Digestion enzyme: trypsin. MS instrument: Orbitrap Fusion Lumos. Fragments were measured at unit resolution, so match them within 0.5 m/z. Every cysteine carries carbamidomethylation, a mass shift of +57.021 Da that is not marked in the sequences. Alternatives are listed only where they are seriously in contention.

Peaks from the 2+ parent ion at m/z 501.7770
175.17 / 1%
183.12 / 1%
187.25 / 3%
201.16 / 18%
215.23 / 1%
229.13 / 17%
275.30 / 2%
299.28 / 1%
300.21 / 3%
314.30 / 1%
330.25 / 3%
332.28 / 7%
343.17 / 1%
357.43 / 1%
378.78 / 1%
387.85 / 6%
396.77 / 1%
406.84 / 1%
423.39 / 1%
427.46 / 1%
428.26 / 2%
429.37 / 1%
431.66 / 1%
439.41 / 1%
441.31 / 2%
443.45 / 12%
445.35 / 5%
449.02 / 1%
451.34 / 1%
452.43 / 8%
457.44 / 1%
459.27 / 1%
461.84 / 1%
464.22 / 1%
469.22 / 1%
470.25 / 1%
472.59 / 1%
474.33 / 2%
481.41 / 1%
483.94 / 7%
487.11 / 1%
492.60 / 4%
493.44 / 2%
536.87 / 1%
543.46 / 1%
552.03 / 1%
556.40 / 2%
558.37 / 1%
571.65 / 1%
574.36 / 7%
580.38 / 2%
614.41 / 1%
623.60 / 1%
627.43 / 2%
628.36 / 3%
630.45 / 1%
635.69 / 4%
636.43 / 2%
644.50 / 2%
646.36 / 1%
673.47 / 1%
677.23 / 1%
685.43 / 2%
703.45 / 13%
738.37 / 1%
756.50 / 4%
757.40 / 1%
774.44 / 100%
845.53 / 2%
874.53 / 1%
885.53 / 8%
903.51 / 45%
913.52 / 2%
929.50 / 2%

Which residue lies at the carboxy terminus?
K, that is, lysine.

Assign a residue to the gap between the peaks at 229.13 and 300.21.
A gap of 71.08 fits alanine (A), residue mass 71.04.

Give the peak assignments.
[(201.16, "a(2)"), (229.13, "b(2)"), (300.21, "b(3)"), (332.28, "y(3)"), (387.85, "y(7) 2+"), (443.45, "y(8)-H2O 2+"), (445.35, "y(4)"), (452.43, "y(8) 2+"), (556.40, "y(5)-H2O"), (574.36, "y(5)"), (685.43, "y(6)-H2O"), (703.45, "y(6)"), (756.50, "y(7)-H2O"), (774.44, "y(7)"), (885.53, "y(8)-H2O"), (903.51, "y(8)")]

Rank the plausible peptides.
VEAEELGKK
Confidence: 0.99

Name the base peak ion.
It is y(7) at m/z 774.44: the last 7 residues (AEELGKK), charge 1+.

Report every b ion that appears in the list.
b2 and b3.